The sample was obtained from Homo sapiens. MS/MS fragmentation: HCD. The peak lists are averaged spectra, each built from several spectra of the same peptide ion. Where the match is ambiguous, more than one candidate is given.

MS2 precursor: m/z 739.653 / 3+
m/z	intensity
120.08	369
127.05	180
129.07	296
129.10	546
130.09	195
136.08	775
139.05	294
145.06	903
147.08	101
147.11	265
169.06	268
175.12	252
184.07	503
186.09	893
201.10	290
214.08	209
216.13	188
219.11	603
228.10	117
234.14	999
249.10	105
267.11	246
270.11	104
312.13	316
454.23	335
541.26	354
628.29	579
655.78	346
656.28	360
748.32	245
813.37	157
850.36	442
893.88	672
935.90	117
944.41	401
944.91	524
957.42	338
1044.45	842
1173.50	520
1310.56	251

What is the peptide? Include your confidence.
GSGQTSGFGQHESGSGQSSGYSK
Assignment confidence: 0.99

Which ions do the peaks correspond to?
234.14 y(2)+, 145.06 b(2)+, 186.09 internal GQ, 1044.45 b(11)+, 136.08 immonium Y, 893.88 y(18)++, 219.11 y(4)-NH3++, 628.29 y(6)+, 129.10 y(1)-H2O+, 944.91 y(19)++ isotope, 1173.50 b(12)+, 184.07 b(3)-H2O+, 850.36 y(17)++, 944.41 y(19)++, 120.08 immonium F, 656.28 y(13)++ isotope, 541.26 y(5)+, 655.78 y(13)++, 957.42 y(10)+, 454.23 y(4)+, 312.13 b(4)-H2O+, 147.11 y(1)+, 1310.56 y(13)+, 267.11 internal HE, 748.32 y(15)++, 130.09 y(1)-NH3+, 216.13 y(2)-H2O+, 127.05 b(2)-H2O+, 813.37 y(8)+, 935.90 y(19)-NH3++, 249.10 internal HE-H2O

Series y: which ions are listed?
y1, y2, y4, y5, y6, y8, y10, y13, y15, y17, y18 and y19.

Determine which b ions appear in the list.
b2, b11 and b12.

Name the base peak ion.
m/z 234.14 is labelled y(2)+, which refers to the last 2 residues (SK), charge 1+.